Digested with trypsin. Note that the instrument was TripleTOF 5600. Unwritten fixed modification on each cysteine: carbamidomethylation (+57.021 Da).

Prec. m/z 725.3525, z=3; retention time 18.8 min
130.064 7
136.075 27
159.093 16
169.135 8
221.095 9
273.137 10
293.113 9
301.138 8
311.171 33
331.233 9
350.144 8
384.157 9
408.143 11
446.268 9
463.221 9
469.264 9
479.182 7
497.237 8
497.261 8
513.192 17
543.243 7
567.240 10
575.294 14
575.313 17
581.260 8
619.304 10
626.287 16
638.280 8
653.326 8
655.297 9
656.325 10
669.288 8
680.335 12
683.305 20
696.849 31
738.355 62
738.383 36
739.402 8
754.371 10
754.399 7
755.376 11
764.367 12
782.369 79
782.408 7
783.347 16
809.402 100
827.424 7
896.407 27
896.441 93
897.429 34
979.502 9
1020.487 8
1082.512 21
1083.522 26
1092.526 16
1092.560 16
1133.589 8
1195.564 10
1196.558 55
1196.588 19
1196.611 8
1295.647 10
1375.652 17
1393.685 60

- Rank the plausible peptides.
  YGYELGVPVNWSAYEDIAK [99%]

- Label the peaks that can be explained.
  136.075: immonium Y
159.093: immonium W
221.095: b2
293.113: int YE
311.171: int PVN
331.233: y3
384.157: b3
408.143: int YED
446.268: y4
463.221: int GYEL
479.182: int AYED
513.192: b4
575.313: y5
626.287: b5
683.305: b6
696.849: y12^2+
738.355: y6
764.367: b7-H2O
782.369: b7
809.402: y7
896.441: y8
1082.512: y9
1083.522: y9 M+1
1092.526: b10
1196.558: y10
1295.647: y11
1375.652: y12-NH3

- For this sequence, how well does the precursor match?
  Calculated m/z: 725.3529; error: -0.5 ppm.

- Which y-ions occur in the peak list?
  y3, y4, y5, y6, y7, y8, y9, y10, y11 and y12.